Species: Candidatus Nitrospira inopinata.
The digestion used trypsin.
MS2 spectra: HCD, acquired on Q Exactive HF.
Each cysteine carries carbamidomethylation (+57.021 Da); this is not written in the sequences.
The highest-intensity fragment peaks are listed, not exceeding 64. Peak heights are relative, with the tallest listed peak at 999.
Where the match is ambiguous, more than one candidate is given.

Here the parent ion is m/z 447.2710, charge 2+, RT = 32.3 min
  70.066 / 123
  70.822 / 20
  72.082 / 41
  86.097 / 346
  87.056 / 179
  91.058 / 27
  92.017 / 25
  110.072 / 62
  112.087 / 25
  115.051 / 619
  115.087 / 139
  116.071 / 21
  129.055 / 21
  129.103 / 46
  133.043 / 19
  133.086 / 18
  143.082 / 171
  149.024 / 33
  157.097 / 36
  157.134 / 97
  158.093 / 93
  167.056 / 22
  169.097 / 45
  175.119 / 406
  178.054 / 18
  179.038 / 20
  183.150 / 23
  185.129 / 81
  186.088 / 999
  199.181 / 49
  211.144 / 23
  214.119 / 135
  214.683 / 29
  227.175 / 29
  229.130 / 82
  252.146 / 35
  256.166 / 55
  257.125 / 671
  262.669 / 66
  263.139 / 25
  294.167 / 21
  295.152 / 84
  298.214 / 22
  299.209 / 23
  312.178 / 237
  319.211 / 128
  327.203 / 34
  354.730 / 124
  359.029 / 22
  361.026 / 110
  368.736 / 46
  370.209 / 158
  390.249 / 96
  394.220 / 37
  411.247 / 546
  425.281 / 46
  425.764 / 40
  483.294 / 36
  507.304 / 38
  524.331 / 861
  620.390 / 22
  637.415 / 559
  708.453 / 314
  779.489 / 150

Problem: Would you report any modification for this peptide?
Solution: Yes. The peptide carries the following: carbamylation on the N-terminus.

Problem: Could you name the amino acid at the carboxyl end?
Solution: It is arginine (R).

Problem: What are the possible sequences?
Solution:
  (+43.01)-AAALLVHR	good, 90%

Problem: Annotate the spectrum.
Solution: 72.082 -> immonium V; 86.097 -> immonium L/I; 87.056 -> a1; 110.072 -> immonium H; 112.087 -> immonium R-NH3; 115.051 -> b1; 115.087 -> int. AA-CO; 143.082 -> int. AA; 157.134 -> int. AL-CO; 158.093 -> a2; 175.119 -> y1; 185.129 -> int. AL; 186.088 -> b2; 199.181 -> int. LL-CO; 227.175 -> int. LL; 229.130 -> a3; 256.166 -> int. AAL; 257.125 -> b3; 262.669 -> y4^2; 294.167 -> y2-H2O; 295.152 -> y2-NH3; 298.214 -> int. ALL; 312.178 -> y2; 319.211 -> y5^2; 354.730 -> y6^2; 370.209 -> b4; 390.249 -> y7^2; 394.220 -> y3-NH3; 411.247 -> y3; 483.294 -> b5; 507.304 -> y4-NH3; 524.331 -> y4; 620.390 -> y5-NH3; 637.415 -> y5; 708.453 -> y6; 779.489 -> y7